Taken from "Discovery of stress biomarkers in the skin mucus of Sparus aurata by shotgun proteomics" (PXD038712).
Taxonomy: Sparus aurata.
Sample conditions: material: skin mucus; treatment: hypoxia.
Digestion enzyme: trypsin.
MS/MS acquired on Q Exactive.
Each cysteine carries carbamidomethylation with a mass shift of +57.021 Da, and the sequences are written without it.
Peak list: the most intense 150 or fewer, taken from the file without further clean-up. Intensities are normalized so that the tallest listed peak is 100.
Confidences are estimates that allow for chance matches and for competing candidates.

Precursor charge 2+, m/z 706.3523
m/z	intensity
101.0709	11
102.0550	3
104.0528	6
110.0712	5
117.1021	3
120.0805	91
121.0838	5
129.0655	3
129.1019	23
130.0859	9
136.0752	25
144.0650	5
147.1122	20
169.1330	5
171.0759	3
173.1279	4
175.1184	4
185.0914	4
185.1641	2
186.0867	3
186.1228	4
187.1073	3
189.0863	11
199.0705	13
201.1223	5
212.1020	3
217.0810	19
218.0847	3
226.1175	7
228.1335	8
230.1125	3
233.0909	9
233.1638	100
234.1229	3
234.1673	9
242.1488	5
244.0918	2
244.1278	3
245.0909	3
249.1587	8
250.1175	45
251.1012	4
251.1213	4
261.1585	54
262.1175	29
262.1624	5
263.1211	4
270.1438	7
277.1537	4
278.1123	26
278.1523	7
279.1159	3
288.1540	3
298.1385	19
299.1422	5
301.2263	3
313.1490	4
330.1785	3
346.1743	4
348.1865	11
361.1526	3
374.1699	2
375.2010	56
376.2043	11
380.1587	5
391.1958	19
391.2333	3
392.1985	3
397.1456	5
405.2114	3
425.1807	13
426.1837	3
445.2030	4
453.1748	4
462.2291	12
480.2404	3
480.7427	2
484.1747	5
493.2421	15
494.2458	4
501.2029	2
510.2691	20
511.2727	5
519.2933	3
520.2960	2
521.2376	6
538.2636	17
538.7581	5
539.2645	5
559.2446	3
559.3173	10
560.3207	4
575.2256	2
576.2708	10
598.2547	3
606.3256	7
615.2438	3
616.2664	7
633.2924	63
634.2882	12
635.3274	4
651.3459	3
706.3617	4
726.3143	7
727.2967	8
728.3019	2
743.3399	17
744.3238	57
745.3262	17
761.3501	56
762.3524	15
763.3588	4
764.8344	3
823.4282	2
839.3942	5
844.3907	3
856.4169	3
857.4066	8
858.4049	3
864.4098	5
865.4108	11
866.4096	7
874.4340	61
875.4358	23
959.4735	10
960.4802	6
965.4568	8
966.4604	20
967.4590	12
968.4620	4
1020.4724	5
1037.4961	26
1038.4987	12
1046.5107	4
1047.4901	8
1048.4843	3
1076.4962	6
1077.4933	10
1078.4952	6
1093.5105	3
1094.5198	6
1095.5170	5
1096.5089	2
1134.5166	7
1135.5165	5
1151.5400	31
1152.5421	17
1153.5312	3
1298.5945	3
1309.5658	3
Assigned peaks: 233.1638 a2, 120.0805 imm(F), 633.2924 y6, 874.4340 y8, 744.3238 y7-NH3, 761.3501 y7, 375.2010 b3, 261.1585 b2, 250.1175 int. NY-CO, 1151.5400 b10, 262.1175 int. FN, 278.1123 int. NY, 1037.4961 y9, 136.0752 imm(Y), 129.1019 y1-H2O, 875.4358 y8 isotope, 147.1122 y1, 510.2691 a4, 391.1958 int. NYI, 538.2636 b4, 743.3399 y7-H2O, 745.3262 y7-NH3 isotope, 1152.5421 b10 isotope, 762.3524 y7 isotope, 425.1807 int. FNY, 1038.4987 y9 isotope, 462.2291 y4, 101.0709 imm(Q), 348.1865 y3, 376.2043 b3 isotope, 576.2708 y5, 234.1673 a2 isotope, 130.0859 y1-NH3, 249.1587 int. YI-CO, 1047.4901 b9-NH3, 857.4066 y8-NH3, 1134.5166 b10-NH3, 616.2664 y6-NH3, 521.2376 b4-NH3, 539.2645 b4 isotope, 1135.5165 b10-NH3 isotope, 242.1488 int. IQ, 262.1624 b2 isotope, 511.2727 a4 isotope, 121.0838 imm(F) isotope, 1020.4724 y9-NH3, 263.1211 int. FN isotope, 251.1213 int. NY-CO isotope, 277.1537 int. YI, 445.2030 y4-NH3, 279.1159 int. NY isotope, 244.1278 y2-NH3, 330.1785 y3-H2O, 858.4049 y8-NH3 isotope, 392.1985 int. NYI isotope, 405.2114 int. YIQ, 186.0867 int. QG, 651.3459 b5, 426.1837 int. FNY isotope, 559.2446 y5-NH3, 1048.4843 b9-NH3 isotope, 234.1229 int. FN-CO, 856.4169 y8-H2O
Candidate sequences:
1) LFNYIQGNNSNK, almost certain
PTMs: none | Calculated monoisotopic mass: 1410.6892 Da | Bond coverage: 10 of 11 | From protein: Heme binding protein 2 (HEBP2, A0A671XDL5)
Probably mixed in: DTVQTTEDQIMK (2+, m/z 704.84): 217.0810 b2, 278.1523 y2, 391.2333 y3, 519.2933 y4, 763.3588 y6, 864.4098 y7, 965.4568 y8, 1093.5105 y9